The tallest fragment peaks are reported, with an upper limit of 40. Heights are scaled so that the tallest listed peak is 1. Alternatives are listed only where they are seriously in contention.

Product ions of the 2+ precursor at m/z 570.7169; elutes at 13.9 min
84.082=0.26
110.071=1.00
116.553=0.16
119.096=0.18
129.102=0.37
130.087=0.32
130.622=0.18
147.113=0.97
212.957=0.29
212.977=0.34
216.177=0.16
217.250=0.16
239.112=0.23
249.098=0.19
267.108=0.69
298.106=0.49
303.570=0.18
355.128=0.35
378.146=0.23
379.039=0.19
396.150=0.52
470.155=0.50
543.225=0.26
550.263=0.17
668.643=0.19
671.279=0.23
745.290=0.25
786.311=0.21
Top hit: HEEFQDGC[Trioxidation]K
Probability correct: 90%
Elemental formula: C45H65N13O20S; Theoretical neutral mass: 1139.4190 Da; Error: +0.3 ppm; Share of listed intensity explained: 76%; Bond coverage: 7 of 8; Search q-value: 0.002; Source protein: Glyoxalase domain-containing protein 4 (GLOD4, A0AAF6DM94); Protein's organism: Bos taurus
Annotated peaks: {"Imm-K-NH3": 84.082, "Imm-H": 110.071, "y1-H2O": 129.102, "y1-NH3": 130.087, "y1": 147.113, "a2": 239.112, "b2-H2O": 249.098, "b2": 267.108, "y2": 298.106, "y3": 355.128, "b3-H2O": 378.146, "b3": 396.150, "y4": 470.155, "b4": 543.225, "b5": 671.279, "y6": 745.290, "b6": 786.311}

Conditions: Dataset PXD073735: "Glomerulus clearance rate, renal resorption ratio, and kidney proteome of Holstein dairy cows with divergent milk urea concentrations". The sample was obtained from Bos taurus. The sample: strain: German Holstein; material: kidney cortex and medulla; medium: total mixed ration, 15% crude protein. The sample was digested using trypsin. Note that the instrument was Q Exactive HF.